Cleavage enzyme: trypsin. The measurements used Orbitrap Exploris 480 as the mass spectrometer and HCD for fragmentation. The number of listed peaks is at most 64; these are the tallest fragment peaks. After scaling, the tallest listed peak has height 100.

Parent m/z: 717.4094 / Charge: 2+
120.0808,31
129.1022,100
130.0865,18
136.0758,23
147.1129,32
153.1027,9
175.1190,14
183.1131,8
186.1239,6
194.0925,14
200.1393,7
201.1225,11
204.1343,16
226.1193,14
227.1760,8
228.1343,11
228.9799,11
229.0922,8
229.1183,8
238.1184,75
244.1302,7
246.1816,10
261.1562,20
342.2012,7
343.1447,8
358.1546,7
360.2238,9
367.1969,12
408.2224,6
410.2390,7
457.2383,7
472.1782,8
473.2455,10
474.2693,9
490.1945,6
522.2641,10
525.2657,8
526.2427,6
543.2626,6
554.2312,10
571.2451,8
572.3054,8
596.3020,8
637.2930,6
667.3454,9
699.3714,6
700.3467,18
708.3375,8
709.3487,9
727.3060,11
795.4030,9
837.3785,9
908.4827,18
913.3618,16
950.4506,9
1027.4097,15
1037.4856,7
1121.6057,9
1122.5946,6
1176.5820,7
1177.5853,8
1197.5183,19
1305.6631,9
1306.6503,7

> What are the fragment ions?
147.11,y1 +K
204.13,y2 +G
367.20,y3 +Y
525.27,y5 +SA
596.30,y6 +A
667.35,y7 +A
795.40,y8 +Q
908.48,y9 +L
1121.61,y11 +NV
200.14,b2 +KA
129.10,y1-H2O
130.09,y1-NH3
186.12,y2-H2O
183.11,b2-NH3
410.24,b4-NH3
136.08,Imm-Y

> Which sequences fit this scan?
- KAINVLQAASAYGK: 0.99

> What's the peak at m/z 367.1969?
That peak, m/z 367.1969, is y3: the last 3 residues (YGK), charge 1+.

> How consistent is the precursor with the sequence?
Against the calculated m/z of 717.4092, the error is +0.3 ppm.